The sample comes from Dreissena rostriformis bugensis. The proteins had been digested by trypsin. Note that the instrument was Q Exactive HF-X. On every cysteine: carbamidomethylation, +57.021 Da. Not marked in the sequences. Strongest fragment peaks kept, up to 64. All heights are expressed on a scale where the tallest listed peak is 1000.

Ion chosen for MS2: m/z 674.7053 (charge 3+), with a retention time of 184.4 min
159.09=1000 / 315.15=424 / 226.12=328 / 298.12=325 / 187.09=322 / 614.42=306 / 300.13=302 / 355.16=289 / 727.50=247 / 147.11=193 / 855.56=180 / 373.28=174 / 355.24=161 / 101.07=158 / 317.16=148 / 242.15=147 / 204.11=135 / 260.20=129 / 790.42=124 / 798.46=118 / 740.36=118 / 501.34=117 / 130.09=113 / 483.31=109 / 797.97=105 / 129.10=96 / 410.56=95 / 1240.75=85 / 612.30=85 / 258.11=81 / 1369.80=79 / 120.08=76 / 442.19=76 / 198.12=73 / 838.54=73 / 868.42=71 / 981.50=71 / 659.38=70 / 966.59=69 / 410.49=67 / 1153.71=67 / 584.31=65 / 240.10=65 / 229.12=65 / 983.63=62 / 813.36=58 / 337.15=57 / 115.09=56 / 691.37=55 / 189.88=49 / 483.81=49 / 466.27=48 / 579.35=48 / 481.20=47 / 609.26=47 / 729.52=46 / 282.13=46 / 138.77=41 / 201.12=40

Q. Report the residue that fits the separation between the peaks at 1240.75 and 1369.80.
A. Subtraction gives 129.05, which matches the residue mass of glutamate (E) (129.04).

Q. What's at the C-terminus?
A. Lysine (K)

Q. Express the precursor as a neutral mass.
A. From (m/z − 1.00728) × 3 we get 2021.094 Da.

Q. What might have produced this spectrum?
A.
1. (ac)-AWQPQESGLQQILQLLK	high, 99%

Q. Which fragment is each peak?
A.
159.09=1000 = imm W / 315.15=424 = internal WQ / 226.12=328 = internal QP / 298.12=325 = ? / 187.09=322 = ? / 614.42=306 = y5+ / 300.13=302 = b2+ / 355.16=289 = internal PQE / 727.50=247 = y6+ / 147.11=193 = y1+ / 855.56=180 = y7+ / 373.28=174 = y3+ / 355.24=161 = internal QIL / 101.07=158 = imm Q / 317.16=148 = ? / 242.15=147 = internal LQ / 204.11=135 = ? / 260.20=129 = y2+ / 790.42=124 = ? / 798.46=118 = y14++ M+1 / 740.36=118 = ? / 501.34=117 = y4+ / 130.09=113 = y1-NH3+ / 483.31=109 = ? / 797.97=105 = y14++ / 129.10=96 = y1-H2O+ / 410.56=95 = ? / 1240.75=85 = y11+ / 612.30=85 = internal PQESGL / 258.11=81 = internal QE / 1369.80=79 = y12+ / 120.08=76 = ? / 442.19=76 = internal PQES / 198.12=73 = internal QP-CO / 838.54=73 = y7-NH3+ / 868.42=71 = ? / 981.50=71 = ? / 659.38=70 = ? / 966.59=69 = y8-NH3+ / 410.49=67 = ? / 1153.71=67 = y10+ / 584.31=65 = ? / 240.10=65 = internal QE-H2O / 229.12=65 = ? / 983.63=62 = y8+ / 813.36=58 = ? / 337.15=57 = internal PQE-H2O / 115.09=56 = ? / 691.37=55 = ? / 189.88=49 = ? / 483.81=49 = y8-NH3++ / 466.27=48 = ? / 579.35=48 = ? / 481.20=47 = ? / 609.26=47 = ? / 729.52=46 = ? / 282.13=46 = b2-H2O+ / 138.77=41 = ? / 201.12=40 = ?

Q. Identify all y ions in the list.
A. y1, y2, y3, y4, y5, y6, y7, y8, y10, y11, y12 and y14.

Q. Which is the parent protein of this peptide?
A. Importin N-terminal domain-containing protein (DPMN_081712, A0A9D3Y6T4, Dreissena polymorpha), residues 2 to 18 (not unique: other genes encoding it, 1).

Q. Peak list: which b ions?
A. b2.